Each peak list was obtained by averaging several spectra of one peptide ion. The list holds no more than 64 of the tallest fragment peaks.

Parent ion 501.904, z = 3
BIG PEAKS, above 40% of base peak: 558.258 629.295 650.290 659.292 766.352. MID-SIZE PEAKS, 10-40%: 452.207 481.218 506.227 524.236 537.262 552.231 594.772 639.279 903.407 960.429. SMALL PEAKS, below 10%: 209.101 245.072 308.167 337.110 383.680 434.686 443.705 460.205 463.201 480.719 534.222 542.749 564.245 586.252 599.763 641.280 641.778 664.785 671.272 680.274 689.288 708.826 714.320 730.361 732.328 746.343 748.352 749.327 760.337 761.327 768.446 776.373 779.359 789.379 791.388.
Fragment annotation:
558.26 y4+
629.30 y5+ +A
766.35 y6+ +H
383.68 y6++
903.41 y7+ +H
452.21 y7++
960.43 y8+ +G
480.72 y8++
537.26 y9++ +L
594.77 y10++ +D
659.29 y11++ +E
708.83 y12++ +V
749.33 y6-NH3+
650.29 y11-H2O++
209.10 internal-HA
245.07 internal-ED
308.17 internal-LGH
Call: SVEDLGHHAGYYR [very high, 99%]
Modified residues: none; Chemical formula: C66H94N20O21; Theoretical neutral mass: 1502.6902 Da; Explained intensity: 72%; Backbone bonds with an ion: 9 of 12; Stretches of unproven order: G10-R13

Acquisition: The sample analysed here came from Zea mays. Spectra were acquired by CID fragmentation.